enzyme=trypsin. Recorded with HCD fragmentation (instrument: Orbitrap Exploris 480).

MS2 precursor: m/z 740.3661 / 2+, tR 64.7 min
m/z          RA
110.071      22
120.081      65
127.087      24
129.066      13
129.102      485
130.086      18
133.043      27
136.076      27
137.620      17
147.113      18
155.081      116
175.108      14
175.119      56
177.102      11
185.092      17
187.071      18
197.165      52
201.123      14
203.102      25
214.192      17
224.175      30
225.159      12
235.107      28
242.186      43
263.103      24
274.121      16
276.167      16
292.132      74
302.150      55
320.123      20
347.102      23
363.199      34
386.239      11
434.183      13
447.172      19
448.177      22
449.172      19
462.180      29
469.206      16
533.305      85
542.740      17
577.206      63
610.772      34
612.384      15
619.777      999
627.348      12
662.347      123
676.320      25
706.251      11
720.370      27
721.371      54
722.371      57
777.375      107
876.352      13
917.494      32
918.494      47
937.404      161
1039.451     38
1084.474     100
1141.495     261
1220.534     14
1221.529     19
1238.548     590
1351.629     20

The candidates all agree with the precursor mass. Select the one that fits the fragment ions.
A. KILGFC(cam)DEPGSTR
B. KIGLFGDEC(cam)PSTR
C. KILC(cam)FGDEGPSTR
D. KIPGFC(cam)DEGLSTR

D, which is KIPGFC(cam)DEGLSTR. Match counts for b and y ions: 8 for A, 8 for B, 8 for C and 16 for D.

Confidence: confident
Fragment matches:
619.777 y11++
1238.548 y11
1141.495 y10
937.404 y8
662.347 y6
155.081 internal PG
777.375 y7
1084.474 y9
533.305 y5
120.081 imm. F
577.206 internal PGFC(cam)D
175.119 y1
302.150 internal PGF
242.186 b2
610.772 y11-H2O++
363.199 y3
224.175 b2-H2O
462.180 internal PGFC(cam)
133.043 imm. C(cam)
676.320 y12++
127.087 internal PG-CO
1351.629 y12
1221.529 y11-NH3
187.071 internal EG
542.740 y9++
214.192 a2
276.167 y2
469.206 y8++
201.123 internal LS
1220.534 y11-H2O
225.159 b2-NH3
706.251 internal PGFC(cam)DE